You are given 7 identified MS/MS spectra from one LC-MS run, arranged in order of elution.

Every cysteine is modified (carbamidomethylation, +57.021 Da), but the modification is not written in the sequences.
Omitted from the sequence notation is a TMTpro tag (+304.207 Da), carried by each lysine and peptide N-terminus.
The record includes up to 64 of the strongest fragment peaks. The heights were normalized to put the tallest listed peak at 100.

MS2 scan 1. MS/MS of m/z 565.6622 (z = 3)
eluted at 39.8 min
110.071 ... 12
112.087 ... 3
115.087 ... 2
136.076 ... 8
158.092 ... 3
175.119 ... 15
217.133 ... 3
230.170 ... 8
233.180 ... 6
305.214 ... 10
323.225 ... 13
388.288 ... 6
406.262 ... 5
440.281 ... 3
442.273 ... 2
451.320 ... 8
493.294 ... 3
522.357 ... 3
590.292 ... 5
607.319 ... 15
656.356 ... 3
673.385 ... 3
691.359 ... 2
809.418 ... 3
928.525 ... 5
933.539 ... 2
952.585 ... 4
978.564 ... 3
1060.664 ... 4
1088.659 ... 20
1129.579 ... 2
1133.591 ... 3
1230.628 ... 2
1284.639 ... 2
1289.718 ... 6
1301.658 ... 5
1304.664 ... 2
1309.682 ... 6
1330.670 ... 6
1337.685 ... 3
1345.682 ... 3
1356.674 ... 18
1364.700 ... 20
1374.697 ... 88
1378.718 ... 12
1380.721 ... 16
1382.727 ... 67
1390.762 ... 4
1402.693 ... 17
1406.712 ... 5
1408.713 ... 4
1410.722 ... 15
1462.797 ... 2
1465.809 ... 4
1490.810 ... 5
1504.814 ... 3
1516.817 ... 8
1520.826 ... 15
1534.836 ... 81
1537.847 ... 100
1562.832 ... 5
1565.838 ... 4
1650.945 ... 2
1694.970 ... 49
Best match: TSYKPFSTR
Match probability: 90%
Other possibilities: none close
Calculated mass: 1693.9649 Da
Peak annotations:
110.071 ... 12 [?]
112.087 ... 3 [imm. R-NH3]
115.087 ... 2 [?]
136.076 ... 8 [imm. Y]
158.092 ... 3 [y(1)-NH3]
175.119 ... 15 [y(1)]
217.133 ... 3 [?]
230.170 ... 8 [?]
233.180 ... 6 [?]
305.214 ... 10 [whole tag]
323.225 ... 13 [?]
388.288 ... 6 [?]
406.262 ... 5 [b(1)]
440.281 ... 3 [?]
442.273 ... 2 [?]
451.320 ... 8 [?]
493.294 ... 3 [b(2)]
522.357 ... 3 [?]
590.292 ... 5 [y(5)-NH3]
607.319 ... 15 [y(5)]
656.356 ... 3 [b(3)]
673.385 ... 3 [?]
691.359 ... 2 [?]
809.418 ... 3 [?]
928.525 ... 5 [?]
933.539 ... 2 [?]
952.585 ... 4 [?]
978.564 ... 3 [?]
1060.664 ... 4 [a(4)]
1088.659 ... 20 [b(4)]
1129.579 ... 2 [?]
1133.591 ... 3 [?]
1230.628 ... 2 [?]
1284.639 ... 2 [?]
1289.718 ... 6 [y(8)]
1301.658 ... 5 [?]
1304.664 ... 2 [?]
1309.682 ... 6 [?]
1330.670 ... 6 [?]
1337.685 ... 3 [?]
1345.682 ... 3 [?]
1356.674 ... 18 [?]
1364.700 ... 20 [?]
1374.697 ... 88 [?]
1378.718 ... 12 [?]
1380.721 ... 16 [?]
1382.727 ... 67 [?]
1390.762 ... 4 [?]
1402.693 ... 17 [?]
1406.712 ... 5 [?]
1408.713 ... 4 [?]
1410.722 ... 15 [?]
1462.797 ... 2 [?]
1465.809 ... 4 [?]
1490.810 ... 5 [?]
1504.814 ... 3 [?]
1516.817 ... 8 [?]
1520.826 ... 15 [?]
1534.836 ... 81 [?]
1537.847 ... 100 [?]
1562.832 ... 5 [?]
1565.838 ... 4 [?]
1650.945 ... 2 [?]
1694.970 ... 49 [p]

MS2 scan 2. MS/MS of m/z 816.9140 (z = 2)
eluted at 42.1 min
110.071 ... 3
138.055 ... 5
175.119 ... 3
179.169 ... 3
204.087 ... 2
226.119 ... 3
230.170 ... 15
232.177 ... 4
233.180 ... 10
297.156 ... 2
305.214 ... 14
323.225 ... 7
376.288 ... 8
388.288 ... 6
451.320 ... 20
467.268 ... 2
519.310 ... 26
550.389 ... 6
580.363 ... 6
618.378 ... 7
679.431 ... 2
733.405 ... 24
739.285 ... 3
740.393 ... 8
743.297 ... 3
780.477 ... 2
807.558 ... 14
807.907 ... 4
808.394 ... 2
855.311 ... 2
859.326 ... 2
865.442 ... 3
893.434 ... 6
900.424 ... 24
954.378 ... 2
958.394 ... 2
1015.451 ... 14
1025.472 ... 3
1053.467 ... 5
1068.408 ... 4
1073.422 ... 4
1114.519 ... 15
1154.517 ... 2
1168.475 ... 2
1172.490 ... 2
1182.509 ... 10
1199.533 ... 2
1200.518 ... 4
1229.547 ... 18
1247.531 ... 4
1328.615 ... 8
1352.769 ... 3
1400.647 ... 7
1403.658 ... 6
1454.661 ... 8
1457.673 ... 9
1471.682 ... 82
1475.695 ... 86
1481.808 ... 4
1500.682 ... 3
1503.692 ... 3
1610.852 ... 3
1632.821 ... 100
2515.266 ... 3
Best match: VDVDCCEK
Match probability: 99%
Other possibilities: none close
Calculated mass: 1631.8144 Da
Peak annotations:
110.071 ... 3 [?]
138.055 ... 5 [?]
175.119 ... 3 [?]
179.169 ... 3 [?]
204.087 ... 2 [?]
226.119 ... 3 [?]
230.170 ... 15 [?]
232.177 ... 4 [?]
233.180 ... 10 [?]
297.156 ... 2 [?]
305.214 ... 14 [whole tag]
323.225 ... 7 [?]
376.288 ... 8 [a(1)]
388.288 ... 6 [?]
451.320 ... 20 [y(1)]
467.268 ... 2 [?]
519.310 ... 26 [b(2)]
550.389 ... 6 [?]
580.363 ... 6 [y(2)]
618.378 ... 7 [b(3)]
679.431 ... 2 [?]
733.405 ... 24 [b(4)]
739.285 ... 3 [?]
740.393 ... 8 [y(3)]
743.297 ... 3 [?]
780.477 ... 2 [?]
807.558 ... 14 [?]
807.907 ... 4 [p-H2O(2+)]
808.394 ... 2 [p-NH3(2+)]
855.311 ... 2 [?]
859.326 ... 2 [?]
865.442 ... 3 [a(5)]
893.434 ... 6 [b(5)]
900.424 ... 24 [y(4)]
954.378 ... 2 [?]
958.394 ... 2 [?]
1015.451 ... 14 [y(5)]
1025.472 ... 3 [a(6)]
1053.467 ... 5 [b(6)]
1068.408 ... 4 [?]
1073.422 ... 4 [?]
1114.519 ... 15 [y(6)]
1154.517 ... 2 [a(7)]
1168.475 ... 2 [?]
1172.490 ... 2 [?]
1182.509 ... 10 [b(7)]
1199.533 ... 2 [?]
1200.518 ... 4 [?]
1229.547 ... 18 [y(7)]
1247.531 ... 4 [?]
1328.615 ... 8 [?]
1352.769 ... 3 [?]
1400.647 ... 7 [?]
1403.658 ... 6 [?]
1454.661 ... 8 [?]
1457.673 ... 9 [?]
1471.682 ... 82 [?]
1475.695 ... 86 [?]
1481.808 ... 4 [?]
1500.682 ... 3 [?]
1503.692 ... 3 [?]
1610.852 ... 3 [?]
1632.821 ... 100 [p]
2515.266 ... 3 [?]

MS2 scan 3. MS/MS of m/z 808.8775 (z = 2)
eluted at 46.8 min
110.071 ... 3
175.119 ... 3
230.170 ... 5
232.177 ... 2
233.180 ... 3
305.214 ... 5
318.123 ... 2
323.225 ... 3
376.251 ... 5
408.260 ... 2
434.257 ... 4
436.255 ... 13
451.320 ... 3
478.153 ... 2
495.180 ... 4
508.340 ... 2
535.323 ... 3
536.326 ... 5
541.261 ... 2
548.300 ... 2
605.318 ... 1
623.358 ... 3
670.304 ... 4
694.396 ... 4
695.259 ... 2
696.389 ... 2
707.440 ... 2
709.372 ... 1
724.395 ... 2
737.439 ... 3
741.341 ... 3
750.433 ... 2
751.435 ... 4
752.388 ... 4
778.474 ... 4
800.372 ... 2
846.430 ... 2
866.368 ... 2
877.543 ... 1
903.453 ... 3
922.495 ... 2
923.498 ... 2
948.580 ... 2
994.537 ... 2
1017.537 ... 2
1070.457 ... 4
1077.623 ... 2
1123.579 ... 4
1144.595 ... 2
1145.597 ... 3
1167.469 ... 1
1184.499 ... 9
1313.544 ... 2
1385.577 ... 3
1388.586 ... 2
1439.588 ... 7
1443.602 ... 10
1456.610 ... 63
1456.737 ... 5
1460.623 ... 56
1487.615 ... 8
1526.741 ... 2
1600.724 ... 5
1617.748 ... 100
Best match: ENGFGLAECCR
Match probability: 90%
Other possibilities: none close
Calculated mass: 1615.7408 Da
Peak annotations:
110.071 ... 3 [?]
175.119 ... 3 [y(1)]
230.170 ... 5 [?]
232.177 ... 2 [?]
233.180 ... 3 [?]
305.214 ... 5 [whole tag]
318.123 ... 2 [y(2)-NH3]
323.225 ... 3 [?]
376.251 ... 5 [?]
408.260 ... 2 [?]
434.257 ... 4 [b(1)]
436.255 ... 13 [?]
451.320 ... 3 [?]
478.153 ... 2 [y(3)-NH3]
495.180 ... 4 [y(3)]
508.340 ... 2 [?]
535.323 ... 3 [?]
536.326 ... 5 [?]
541.261 ... 2 [?]
548.300 ... 2 [b(2)]
605.318 ... 1 [b(3)]
623.358 ... 3 [?]
670.304 ... 4 [?]
694.396 ... 4 [?]
695.259 ... 2 [y(5)]
696.389 ... 2 [?]
707.440 ... 2 [?]
709.372 ... 1 [?]
724.395 ... 2 [a(4)]
737.439 ... 3 [?]
741.341 ... 3 [?]
750.433 ... 2 [?]
751.435 ... 4 [?]
752.388 ... 4 [b(4)]
778.474 ... 4 [?]
800.372 ... 2 [?]
846.430 ... 2 [?]
866.368 ... 2 [?]
877.543 ... 1 [?]
903.453 ... 3 [?]
922.495 ... 2 [b(6)]
923.498 ... 2 [b(6) iso1]
948.580 ... 2 [?]
994.537 ... 2 [?]
1017.537 ... 2 [?]
1070.457 ... 4 [?]
1077.623 ... 2 [?]
1123.579 ... 4 [?]
1144.595 ... 2 [?]
1145.597 ... 3 [?]
1167.469 ... 1 [?]
1184.499 ... 9 [?]
1313.544 ... 2 [?]
1385.577 ... 3 [?]
1388.586 ... 2 [?]
1439.588 ... 7 [?]
1443.602 ... 10 [?]
1456.610 ... 63 [?]
1456.737 ... 5 [?]
1460.623 ... 56 [?]
1487.615 ... 8 [?]
1526.741 ... 2 [?]
1600.724 ... 5 [?]
1617.748 ... 100 [?]

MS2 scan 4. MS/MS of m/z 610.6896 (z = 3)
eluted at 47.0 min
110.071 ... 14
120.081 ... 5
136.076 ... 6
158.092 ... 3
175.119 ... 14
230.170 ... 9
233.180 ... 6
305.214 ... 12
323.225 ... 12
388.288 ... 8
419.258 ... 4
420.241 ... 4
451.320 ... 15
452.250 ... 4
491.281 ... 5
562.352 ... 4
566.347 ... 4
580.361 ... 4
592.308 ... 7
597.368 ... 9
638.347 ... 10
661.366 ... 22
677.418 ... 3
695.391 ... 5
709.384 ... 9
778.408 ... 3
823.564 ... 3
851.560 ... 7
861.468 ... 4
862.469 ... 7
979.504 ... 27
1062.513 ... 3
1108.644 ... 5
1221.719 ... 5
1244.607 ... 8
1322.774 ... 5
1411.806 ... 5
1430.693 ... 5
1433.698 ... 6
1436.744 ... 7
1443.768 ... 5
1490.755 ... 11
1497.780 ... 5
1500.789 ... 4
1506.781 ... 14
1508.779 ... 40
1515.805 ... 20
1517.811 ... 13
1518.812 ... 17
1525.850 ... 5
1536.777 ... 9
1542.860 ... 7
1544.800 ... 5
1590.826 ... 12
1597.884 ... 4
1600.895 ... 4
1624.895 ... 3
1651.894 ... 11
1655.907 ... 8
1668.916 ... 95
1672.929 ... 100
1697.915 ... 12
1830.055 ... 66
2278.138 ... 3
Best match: NKPCITYGLR
Match probability: 90%
Other possibilities: none close
Calculated mass: 1829.0479 Da
Peak annotations:
110.071 ... 14 [?]
120.081 ... 5 [?]
136.076 ... 6 [imm. Y]
158.092 ... 3 [y(1)-NH3]
175.119 ... 14 [y(1)]
230.170 ... 9 [?]
233.180 ... 6 [?]
305.214 ... 12 [whole tag]
323.225 ... 12 [?]
388.288 ... 8 [?]
419.258 ... 4 [b(1)]
420.241 ... 4 [?]
451.320 ... 15 [?]
452.250 ... 4 [?]
491.281 ... 5 [?]
562.352 ... 4 [?]
566.347 ... 4 [?]
580.361 ... 4 [?]
592.308 ... 7 [y(5)-NH3]
597.368 ... 9 [?]
638.347 ... 10 [?]
661.366 ... 22 [?]
677.418 ... 3 [?]
695.391 ... 5 [?]
709.384 ... 9 [?]
778.408 ... 3 [?]
823.564 ... 3 [a(2)]
851.560 ... 7 [b(2)]
861.468 ... 4 [?]
862.469 ... 7 [?]
979.504 ... 27 [y(8)]
1062.513 ... 3 [?]
1108.644 ... 5 [b(4)]
1221.719 ... 5 [b(5)]
1244.607 ... 8 [?]
1322.774 ... 5 [b(6)]
1411.806 ... 5 [y(9)]
1430.693 ... 5 [?]
1433.698 ... 6 [?]
1436.744 ... 7 [?]
1443.768 ... 5 [?]
1490.755 ... 11 [?]
1497.780 ... 5 [?]
1500.789 ... 4 [?]
1506.781 ... 14 [?]
1508.779 ... 40 [?]
1515.805 ... 20 [?]
1517.811 ... 13 [?]
1518.812 ... 17 [?]
1525.850 ... 5 [?]
1536.777 ... 9 [?]
1542.860 ... 7 [b(8)]
1544.800 ... 5 [?]
1590.826 ... 12 [?]
1597.884 ... 4 [?]
1600.895 ... 4 [?]
1624.895 ... 3 [?]
1651.894 ... 11 [?]
1655.907 ... 8 [?]
1668.916 ... 95 [?]
1672.929 ... 100 [?]
1697.915 ... 12 [?]
1830.055 ... 66 [p]
2278.138 ... 3 [?]

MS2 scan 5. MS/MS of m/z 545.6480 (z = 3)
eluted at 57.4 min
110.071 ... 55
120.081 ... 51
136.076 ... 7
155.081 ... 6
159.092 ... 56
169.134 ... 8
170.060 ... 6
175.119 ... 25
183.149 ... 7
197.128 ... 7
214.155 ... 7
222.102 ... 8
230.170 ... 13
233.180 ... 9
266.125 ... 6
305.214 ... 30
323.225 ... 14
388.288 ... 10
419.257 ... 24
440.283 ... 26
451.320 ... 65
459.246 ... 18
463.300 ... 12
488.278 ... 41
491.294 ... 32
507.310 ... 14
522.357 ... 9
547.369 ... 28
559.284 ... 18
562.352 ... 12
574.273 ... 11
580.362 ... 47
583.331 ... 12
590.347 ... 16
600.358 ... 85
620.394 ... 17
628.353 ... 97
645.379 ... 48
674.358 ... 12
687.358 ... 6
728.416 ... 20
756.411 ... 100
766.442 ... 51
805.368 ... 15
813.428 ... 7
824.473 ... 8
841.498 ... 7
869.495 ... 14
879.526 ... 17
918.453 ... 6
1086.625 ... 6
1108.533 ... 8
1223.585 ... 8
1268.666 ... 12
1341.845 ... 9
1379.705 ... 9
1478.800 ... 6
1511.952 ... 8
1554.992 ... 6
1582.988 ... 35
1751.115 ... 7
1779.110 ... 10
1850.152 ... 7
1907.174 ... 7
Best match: WHQLWEK
Match probability: 99%
Other possibilities: none close
Calculated mass: 1633.9226 Da
Peak annotations:
110.071 ... 55 [imm. H]
120.081 ... 51 [?]
136.076 ... 7 [?]
155.081 ... 6 [?]
159.092 ... 56 [imm. W]
169.134 ... 8 [?]
170.060 ... 6 [?]
175.119 ... 25 [?]
183.149 ... 7 [?]
197.128 ... 7 [?]
214.155 ... 7 [?]
222.102 ... 8 [?]
230.170 ... 13 [?]
233.180 ... 9 [?]
266.125 ... 6 [int HQ]
305.214 ... 30 [whole tag]
323.225 ... 14 [?]
388.288 ... 10 [?]
419.257 ... 24 [?]
440.283 ... 26 [?]
451.320 ... 65 [y(1)]
459.246 ... 18 [?]
463.300 ... 12 [a(1)]
488.278 ... 41 [?]
491.294 ... 32 [b(1)]
507.310 ... 14 [?]
522.357 ... 9 [?]
547.369 ... 28 [?]
559.284 ... 18 [?]
562.352 ... 12 [y(2)-H2O]
574.273 ... 11 [?]
580.362 ... 47 [y(2)]
583.331 ... 12 [?]
590.347 ... 16 [?]
600.358 ... 85 [a(2)]
620.394 ... 17 [?]
628.353 ... 97 [b(2)]
645.379 ... 48 [?]
674.358 ... 12 [?]
687.358 ... 6 [?]
728.416 ... 20 [a(3)]
756.411 ... 100 [b(3)]
766.442 ... 51 [y(3)]
805.368 ... 15 [?]
813.428 ... 7 [?]
824.473 ... 8 [?]
841.498 ... 7 [a(4)]
869.495 ... 14 [b(4)]
879.526 ... 17 [y(4)]
918.453 ... 6 [?]
1086.625 ... 6 [?]
1108.533 ... 8 [?]
1223.585 ... 8 [?]
1268.666 ... 12 [?]
1341.845 ... 9 [?]
1379.705 ... 9 [?]
1478.800 ... 6 [?]
1511.952 ... 8 [?]
1554.992 ... 6 [?]
1582.988 ... 35 [?]
1751.115 ... 7 [?]
1779.110 ... 10 [?]
1850.152 ... 7 [?]
1907.174 ... 7 [?]

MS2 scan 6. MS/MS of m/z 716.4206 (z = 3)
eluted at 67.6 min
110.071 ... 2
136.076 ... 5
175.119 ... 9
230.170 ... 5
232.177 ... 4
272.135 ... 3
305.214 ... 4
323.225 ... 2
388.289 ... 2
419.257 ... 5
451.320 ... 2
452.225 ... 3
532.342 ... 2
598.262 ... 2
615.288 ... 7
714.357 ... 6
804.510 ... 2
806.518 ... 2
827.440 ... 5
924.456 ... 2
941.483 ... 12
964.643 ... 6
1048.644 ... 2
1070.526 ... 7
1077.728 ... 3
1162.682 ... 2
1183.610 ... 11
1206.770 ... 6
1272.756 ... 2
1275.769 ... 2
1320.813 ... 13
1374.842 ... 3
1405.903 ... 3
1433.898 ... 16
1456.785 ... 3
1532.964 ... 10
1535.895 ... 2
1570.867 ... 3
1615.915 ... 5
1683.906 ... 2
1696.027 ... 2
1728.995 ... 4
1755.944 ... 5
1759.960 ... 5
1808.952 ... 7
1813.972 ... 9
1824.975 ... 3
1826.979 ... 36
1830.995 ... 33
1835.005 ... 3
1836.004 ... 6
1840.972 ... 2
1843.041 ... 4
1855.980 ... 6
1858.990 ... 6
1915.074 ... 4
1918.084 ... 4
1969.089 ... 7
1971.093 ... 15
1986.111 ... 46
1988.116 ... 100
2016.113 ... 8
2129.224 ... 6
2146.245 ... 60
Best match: NLKLENLVYYNR
Match probability: 99%
Other possibilities: none close
Calculated mass: 2146.2396 Da
Peak annotations:
110.071 ... 2 [?]
136.076 ... 5 [imm. Y]
175.119 ... 9 [y(1)]
230.170 ... 5 [?]
232.177 ... 4 [?]
272.135 ... 3 [y(2)-NH3]
305.214 ... 4 [whole tag]
323.225 ... 2 [?]
388.289 ... 2 [?]
419.257 ... 5 [b(1)]
451.320 ... 2 [?]
452.225 ... 3 [y(3)]
532.342 ... 2 [b(2)]
598.262 ... 2 [y(4)-NH3]
615.288 ... 7 [y(4)]
714.357 ... 6 [y(5)]
804.510 ... 2 [?]
806.518 ... 2 [?]
827.440 ... 5 [y(6)]
924.456 ... 2 [y(7)-NH3]
941.483 ... 12 [y(7)]
964.643 ... 6 [b(3)]
1048.644 ... 2 [?]
1070.526 ... 7 [y(8)]
1077.728 ... 3 [b(4)]
1162.682 ... 2 [?]
1183.610 ... 11 [y(9)]
1206.770 ... 6 [b(5)]
1272.756 ... 2 [?]
1275.769 ... 2 [?]
1320.813 ... 13 [b(6)]
1374.842 ... 3 [?]
1405.903 ... 3 [a(7)]
1433.898 ... 16 [b(7)]
1456.785 ... 3 [?]
1532.964 ... 10 [b(8)]
1535.895 ... 2 [?]
1570.867 ... 3 [?]
1615.915 ... 5 [y(10)]
1683.906 ... 2 [?]
1696.027 ... 2 [b(9)]
1728.995 ... 4 [y(11)]
1755.944 ... 5 [?]
1759.960 ... 5 [?]
1808.952 ... 7 [?]
1813.972 ... 9 [?]
1824.975 ... 3 [?]
1826.979 ... 36 [?]
1830.995 ... 33 [?]
1835.005 ... 3 [?]
1836.004 ... 6 [?]
1840.972 ... 2 [?]
1843.041 ... 4 [?]
1855.980 ... 6 [?]
1858.990 ... 6 [?]
1915.074 ... 4 [?]
1918.084 ... 4 [?]
1969.089 ... 7 [?]
1971.093 ... 15 [?]
1986.111 ... 46 [?]
1988.116 ... 100 [?]
2016.113 ... 8 [?]
2129.224 ... 6 [?]
2146.245 ... 60 [?]

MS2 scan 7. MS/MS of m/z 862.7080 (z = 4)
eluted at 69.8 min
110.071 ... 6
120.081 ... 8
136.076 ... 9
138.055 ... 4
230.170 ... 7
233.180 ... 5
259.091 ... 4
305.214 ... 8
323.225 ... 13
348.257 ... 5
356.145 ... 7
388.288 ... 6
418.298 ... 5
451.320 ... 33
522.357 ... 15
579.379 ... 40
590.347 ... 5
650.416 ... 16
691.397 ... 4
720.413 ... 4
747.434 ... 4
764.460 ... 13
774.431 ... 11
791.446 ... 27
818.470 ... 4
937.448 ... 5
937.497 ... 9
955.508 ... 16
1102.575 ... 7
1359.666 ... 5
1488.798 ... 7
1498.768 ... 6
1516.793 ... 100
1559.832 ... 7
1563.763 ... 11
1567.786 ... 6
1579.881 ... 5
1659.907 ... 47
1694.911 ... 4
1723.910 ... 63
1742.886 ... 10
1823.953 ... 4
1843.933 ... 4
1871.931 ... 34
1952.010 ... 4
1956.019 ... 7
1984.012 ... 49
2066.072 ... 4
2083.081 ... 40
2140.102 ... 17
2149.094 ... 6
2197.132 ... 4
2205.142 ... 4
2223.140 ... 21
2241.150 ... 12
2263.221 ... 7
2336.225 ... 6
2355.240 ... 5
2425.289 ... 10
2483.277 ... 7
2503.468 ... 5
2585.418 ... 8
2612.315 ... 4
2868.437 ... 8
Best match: NTCSSTEKPEELVGTLEEANAGAK
Match probability: 90%
Other possibilities: none close
Calculated mass: 3446.8021 Da
Peak annotations:
110.071 ... 6 [?]
120.081 ... 8 [?]
136.076 ... 9 [?]
138.055 ... 4 [?]
230.170 ... 7 [?]
233.180 ... 5 [?]
259.091 ... 4 [?]
305.214 ... 8 [whole tag]
323.225 ... 13 [?]
348.257 ... 5 [?]
356.145 ... 7 [int PEE]
388.288 ... 6 [?]
418.298 ... 5 [?]
451.320 ... 33 [y(1)]
522.357 ... 15 [y(2)]
579.379 ... 40 [y(3)]
590.347 ... 5 [?]
650.416 ... 16 [y(4)]
691.397 ... 4 [?]
720.413 ... 4 [?]
747.434 ... 4 [y(5)-NH3]
764.460 ... 13 [y(5)]
774.431 ... 11 [?]
791.446 ... 27 [?]
818.470 ... 4 [y(6)-NH3]
937.448 ... 5 [?]
937.497 ... 9 [?]
955.508 ... 16 [?]
1102.575 ... 7 [?]
1359.666 ... 5 [?]
1488.798 ... 7 [a(8)]
1498.768 ... 6 [?]
1516.793 ... 100 [b(8)]
1559.832 ... 7 [?]
1563.763 ... 11 [?]
1567.786 ... 6 [?]
1579.881 ... 5 [?]
1659.907 ... 47 [?]
1694.911 ... 4 [?]
1723.910 ... 63 [?]
1742.886 ... 10 [b(10)]
1823.953 ... 4 [?]
1843.933 ... 4 [a(11)]
1871.931 ... 34 [b(11)]
1952.010 ... 4 [?]
1956.019 ... 7 [?]
1984.012 ... 49 [?]
2066.072 ... 4 [b(13)-H2O]
2083.081 ... 40 [?]
2140.102 ... 17 [?]
2149.094 ... 6 [?]
2197.132 ... 4 [?]
2205.142 ... 4 [?]
2223.140 ... 21 [?]
2241.150 ... 12 [?]
2263.221 ... 7 [?]
2336.225 ... 6 [?]
2355.240 ... 5 [b(16)]
2425.289 ... 10 [?]
2483.277 ... 7 [?]
2503.468 ... 5 [?]
2585.418 ... 8 [?]
2612.315 ... 4 [?]
2868.437 ... 8 [?]

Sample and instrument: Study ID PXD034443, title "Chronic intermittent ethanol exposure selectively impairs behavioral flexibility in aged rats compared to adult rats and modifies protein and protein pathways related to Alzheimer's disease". Source organism: Rattus norvegicus. Young adult (8 weeks) and aged (70 weeks) rats received ethanol or water by gavage every other day ten times, then were tested for spatial memory and behavioral flexibility. Hippocampal proteomes and phosphoproteomes were compared between ethanol- and water-treated rats within each age group using TMTpro multiplexing, with one plex per age group fractionated into many runs. The digest was prepared with trypsin. The instrument was Q Exactive HF.